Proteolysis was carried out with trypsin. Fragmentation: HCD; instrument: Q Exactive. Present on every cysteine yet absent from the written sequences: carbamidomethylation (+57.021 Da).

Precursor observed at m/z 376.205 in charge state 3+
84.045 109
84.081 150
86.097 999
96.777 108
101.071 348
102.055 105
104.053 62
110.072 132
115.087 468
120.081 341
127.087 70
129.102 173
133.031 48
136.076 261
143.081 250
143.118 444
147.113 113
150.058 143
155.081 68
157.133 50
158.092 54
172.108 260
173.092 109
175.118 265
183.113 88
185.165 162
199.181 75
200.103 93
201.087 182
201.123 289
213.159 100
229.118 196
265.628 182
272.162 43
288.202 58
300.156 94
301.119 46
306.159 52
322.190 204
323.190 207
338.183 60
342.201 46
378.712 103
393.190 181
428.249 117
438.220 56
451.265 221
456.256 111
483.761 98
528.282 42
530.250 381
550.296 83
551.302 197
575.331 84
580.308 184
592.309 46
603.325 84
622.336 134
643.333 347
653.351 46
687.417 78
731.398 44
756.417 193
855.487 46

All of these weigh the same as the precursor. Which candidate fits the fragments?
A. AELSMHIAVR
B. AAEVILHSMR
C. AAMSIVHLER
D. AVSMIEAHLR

Result: B, AAEVILHSMR.

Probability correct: 0.99
Interpreted peaks:
| m/z | ion |
|---|---|
| 175.118 | y1 |
| 306.159 | y2 |
| 393.190 | y3 |
| 530.250 | y4 |
| 265.628 | y4^2 |
| 643.333 | y5 |
| 756.417 | y6 |
| 378.712 | y6^2 |
| 855.487 | y7 |
| 428.249 | y7^2 |
| 528.282 | y9^2 |
| 143.081 | b2 |
| 158.092 | y1-NH3 |
| 483.761 | y8-H2O^2 |
| 115.087 | a2 |
| 300.156 | AEV internal |
| 338.183 | LHS internal |
| 342.201 | EVI internal |
| 451.265 | ILHS internal |
| 84.045 | imm(E-H2O) |
| 86.097 | imm(L/I) |
| 102.055 | imm(E) |
| 104.053 | imm(M) |
| 110.072 | imm(H) |